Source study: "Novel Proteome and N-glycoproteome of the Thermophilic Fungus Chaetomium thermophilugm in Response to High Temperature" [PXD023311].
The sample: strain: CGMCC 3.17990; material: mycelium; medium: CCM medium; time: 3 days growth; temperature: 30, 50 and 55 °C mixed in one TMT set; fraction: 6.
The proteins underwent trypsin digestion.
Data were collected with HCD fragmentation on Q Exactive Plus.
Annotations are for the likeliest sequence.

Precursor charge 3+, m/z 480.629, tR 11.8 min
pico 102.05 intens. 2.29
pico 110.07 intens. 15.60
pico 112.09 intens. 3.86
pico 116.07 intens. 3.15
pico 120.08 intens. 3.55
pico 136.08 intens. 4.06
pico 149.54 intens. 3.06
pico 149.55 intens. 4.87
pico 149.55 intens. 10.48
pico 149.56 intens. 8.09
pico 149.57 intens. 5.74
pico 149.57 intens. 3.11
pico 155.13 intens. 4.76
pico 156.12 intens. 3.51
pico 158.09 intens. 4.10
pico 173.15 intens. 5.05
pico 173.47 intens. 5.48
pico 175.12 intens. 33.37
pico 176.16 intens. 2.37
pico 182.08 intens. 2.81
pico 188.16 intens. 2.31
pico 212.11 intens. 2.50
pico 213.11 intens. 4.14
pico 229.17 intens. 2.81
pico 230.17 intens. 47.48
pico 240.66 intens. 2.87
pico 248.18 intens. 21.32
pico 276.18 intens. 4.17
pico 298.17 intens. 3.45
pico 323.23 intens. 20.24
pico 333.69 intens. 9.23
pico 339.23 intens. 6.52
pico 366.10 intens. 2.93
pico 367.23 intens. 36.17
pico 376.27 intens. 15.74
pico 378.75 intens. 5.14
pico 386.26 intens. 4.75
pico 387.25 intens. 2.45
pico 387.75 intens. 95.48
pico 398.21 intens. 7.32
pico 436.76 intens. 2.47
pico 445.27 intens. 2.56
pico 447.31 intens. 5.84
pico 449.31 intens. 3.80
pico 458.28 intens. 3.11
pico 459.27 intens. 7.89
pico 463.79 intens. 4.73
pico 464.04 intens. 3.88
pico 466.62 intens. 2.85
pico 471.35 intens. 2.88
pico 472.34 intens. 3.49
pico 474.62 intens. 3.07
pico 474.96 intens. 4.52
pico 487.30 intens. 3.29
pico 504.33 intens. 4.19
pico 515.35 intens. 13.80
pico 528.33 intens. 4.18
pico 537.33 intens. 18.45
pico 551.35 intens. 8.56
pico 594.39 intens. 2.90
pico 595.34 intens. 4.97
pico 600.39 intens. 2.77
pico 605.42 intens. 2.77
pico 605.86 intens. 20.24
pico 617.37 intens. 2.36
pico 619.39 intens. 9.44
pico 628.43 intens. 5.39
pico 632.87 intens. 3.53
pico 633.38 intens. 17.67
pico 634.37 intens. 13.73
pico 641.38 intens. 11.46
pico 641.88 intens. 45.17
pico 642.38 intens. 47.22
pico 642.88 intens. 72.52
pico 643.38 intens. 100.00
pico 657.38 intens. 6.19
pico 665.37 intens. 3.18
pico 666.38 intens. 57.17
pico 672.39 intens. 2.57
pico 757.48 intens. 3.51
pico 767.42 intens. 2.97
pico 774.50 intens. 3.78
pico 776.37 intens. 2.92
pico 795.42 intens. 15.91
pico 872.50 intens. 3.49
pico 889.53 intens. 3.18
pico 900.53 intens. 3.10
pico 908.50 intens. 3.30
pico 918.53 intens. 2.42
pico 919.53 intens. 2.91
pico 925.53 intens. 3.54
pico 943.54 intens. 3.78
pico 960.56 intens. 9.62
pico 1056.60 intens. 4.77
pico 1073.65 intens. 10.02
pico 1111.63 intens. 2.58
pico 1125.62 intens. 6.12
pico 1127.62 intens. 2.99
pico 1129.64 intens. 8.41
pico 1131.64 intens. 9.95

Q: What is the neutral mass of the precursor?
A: 1438.865 Da [(m/z − 1.00728) × 3].

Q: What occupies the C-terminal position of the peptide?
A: Arginine, written R.

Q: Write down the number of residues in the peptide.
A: 8 amino acid residues.

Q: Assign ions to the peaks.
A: y1 (175.12), y3(2+) (323.23), y4 (774.50), y4(2+) (387.75), y5 (889.53), y5(2+) (445.27), y6 (960.56), y7 (1073.65), y7(2+) (537.33), b1 (367.23), b2(2+) (240.66), b3 (551.35), b3(2+) (276.18), b4 (666.38), b4(2+) (333.69), b5 (795.42), b5(2+) (398.21), b6 (908.50), b7(2+) (633.38), y1-17 (158.09), y2-17 (515.35), y3-17 (628.43), y4-17 (757.48), y4-18(2+) (378.75), y5-17 (872.50), y5-17(2+) (436.76), y6-17 (943.54), a1 (339.23), a5 (767.42), precursor-18(3+) (474.62), precursor-17(3+) (474.96), int(LK(+229.16)) (471.35), int(ELK(+229.16)) (600.39), immonium E (102.05), immonium H (110.07), immonium R-17 (112.09), cleaved tag (230.17)

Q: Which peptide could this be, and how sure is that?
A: (+229.16)-HIADELK(+229.16)R
Confidence: near certain
Could also be: -

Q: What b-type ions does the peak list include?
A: b1, b2, b3, b4, b5, b6 and b7.

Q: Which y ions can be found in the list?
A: y1, y3, y4, y5, y6 and y7.

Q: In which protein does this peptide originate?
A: GPI ethanolamine phosphate transferase 2 (CTHT_0070300, G0SHK1, Chaetomium thermophilum), residues 199 to 206.

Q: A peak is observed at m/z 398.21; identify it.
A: The peak at m/z 398.21 is assigned to b5(2+), which represents the first 5 residues (HIADE), charge 2+.